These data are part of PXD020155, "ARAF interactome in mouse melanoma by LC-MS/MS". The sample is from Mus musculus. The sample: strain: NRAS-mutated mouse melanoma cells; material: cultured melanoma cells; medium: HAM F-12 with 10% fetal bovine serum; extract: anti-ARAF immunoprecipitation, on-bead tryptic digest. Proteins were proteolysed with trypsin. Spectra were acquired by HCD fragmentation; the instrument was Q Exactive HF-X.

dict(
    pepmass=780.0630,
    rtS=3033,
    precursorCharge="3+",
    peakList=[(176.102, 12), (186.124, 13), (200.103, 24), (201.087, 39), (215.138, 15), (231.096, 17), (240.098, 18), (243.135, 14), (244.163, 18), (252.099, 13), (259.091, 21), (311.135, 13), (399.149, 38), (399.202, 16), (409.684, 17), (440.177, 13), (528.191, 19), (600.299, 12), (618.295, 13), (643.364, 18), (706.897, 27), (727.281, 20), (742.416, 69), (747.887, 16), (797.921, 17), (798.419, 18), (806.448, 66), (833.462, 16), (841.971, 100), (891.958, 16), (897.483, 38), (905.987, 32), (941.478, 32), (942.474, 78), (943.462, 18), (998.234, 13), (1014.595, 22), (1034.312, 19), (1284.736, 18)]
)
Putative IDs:
1. [-17.0265]-QSAEEQAQAQAQAQAAAEKLRK [90%]
PTMs: cyclisation to pyroglutamate on the N-terminus
Calculated monoisotopic mass: 2337.1673 Da
Mass error: -0.1 ppm
Share of listed intensity explained: 61%
Backbone bonds with an ion: 8 of 21
Precursor neutral mass: 2337.167 Da
Residues whose order the peaks leave open: Q1-E4, A11-A13, Q14-K22
Fragment matches: int(QA) (200.103), int(AE) (201.087), int(EE-CO) (231.096), b3-H2O (252.099), int(EE) (259.091), b4 (399.149), b5 (528.191), y13++ (706.897), b7 (727.281), y14++ (742.416), y15-NH3++ (797.921), y15-NH3++ iso1 (798.419), y15++ (806.448), y16-NH3++ (833.462), y16++ (841.971), y17-NH3++ (897.483), y17++ (905.987), y9 (1014.595), y12 (1284.736)